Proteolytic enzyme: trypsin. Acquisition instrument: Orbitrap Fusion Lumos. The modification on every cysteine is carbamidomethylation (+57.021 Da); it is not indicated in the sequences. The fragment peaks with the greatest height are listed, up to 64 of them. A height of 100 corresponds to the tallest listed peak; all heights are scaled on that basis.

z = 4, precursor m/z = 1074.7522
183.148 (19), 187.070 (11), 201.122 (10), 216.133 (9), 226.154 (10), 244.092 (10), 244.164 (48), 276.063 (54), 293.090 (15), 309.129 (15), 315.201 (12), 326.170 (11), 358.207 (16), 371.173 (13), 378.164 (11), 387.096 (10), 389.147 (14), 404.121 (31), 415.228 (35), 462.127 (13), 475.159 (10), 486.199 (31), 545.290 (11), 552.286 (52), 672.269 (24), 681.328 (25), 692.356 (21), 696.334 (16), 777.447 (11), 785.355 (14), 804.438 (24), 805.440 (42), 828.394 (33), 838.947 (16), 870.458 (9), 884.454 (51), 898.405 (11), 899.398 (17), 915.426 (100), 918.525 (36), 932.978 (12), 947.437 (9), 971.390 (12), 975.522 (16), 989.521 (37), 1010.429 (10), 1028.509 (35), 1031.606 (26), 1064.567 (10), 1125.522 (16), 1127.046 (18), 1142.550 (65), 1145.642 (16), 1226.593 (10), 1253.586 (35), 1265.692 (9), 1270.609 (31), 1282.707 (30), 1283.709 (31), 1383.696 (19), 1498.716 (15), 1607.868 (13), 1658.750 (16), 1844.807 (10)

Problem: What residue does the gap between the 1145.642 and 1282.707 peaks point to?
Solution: The gap is 137.065, which matches histidine (H), residue mass 137.059.

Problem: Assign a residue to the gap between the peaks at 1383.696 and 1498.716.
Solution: gap=115.020; residue=aspartate (D); residue mass=115.027

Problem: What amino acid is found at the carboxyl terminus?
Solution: Lysine, written K.

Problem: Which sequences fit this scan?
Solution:
#1 KSVTEFLLINHPLDCPICDQAGECDLQNLSFEHGNPK (high)

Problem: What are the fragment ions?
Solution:
| m/z | ion |
|---|---|
| 244.164 | y2 |
| 358.207 | y3 |
| 415.228 | y4 |
| 552.286 | y5 |
| 681.328 | y6 |
| 828.394 | y7 |
| 915.426 | y8 |
| 1028.509 | y9 |
| 1142.550 | y10 |
| 1270.609 | y11 |
| 1383.696 | y12 |
| 1498.716 | y13 |
| 1658.750 | y14 |
| 1844.807 | y16 |
| 216.133 | b2 |
| 315.201 | b3 |
| 545.290 | b5 |
| 692.356 | b6 |
| 805.440 | b7 |
| 918.525 | b8 |
| 1031.606 | b9 |
| 1145.642 | b10 |
| 1282.707 | b11 |
| 1607.868 | b14 |
| 804.438 | b14^2+ |
| 884.454 | b15^2+ |
| 932.978 | b16^2+ |
| 989.521 | b17^2+ |
| 1127.046 | b19^2+ |
| 1226.593 | b21^2+ |
| 226.154 | y2-H2O |
| 898.405 | y8-NH3 |
| 1125.522 | y10-NH3 |
| 1253.586 | y11-NH3 |
| 1265.692 | b11-NH3 |
| 777.447 | a7 |
| 187.070 | int(GE) |
| 201.122 | int(VT) |
| 244.092 | int(DQ) |
| 276.063 | int(DC) |
| 309.129 | int(HGN) |
| 326.170 | int(PLD) |
| 371.173 | int(CPI) |
| 378.164 | int(TEF) |
| 389.147 | int(LDC) |
| 404.121 | int(CDQ) |
| 462.127 | int(GECD) |
| 475.159 | int(CDQA) |
| 486.199 | int(PLDC) |
| 696.334 | int(PLDCPI) |
| 1283.709 | b11 isotope |

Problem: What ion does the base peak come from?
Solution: The signal at m/z 915.426 is annotated y8: the last 8 residues (SFEHGNPK), charge 1+.

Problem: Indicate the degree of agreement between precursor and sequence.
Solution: The calculated m/z comes out at 1074.7594, for an error of -6.7 ppm.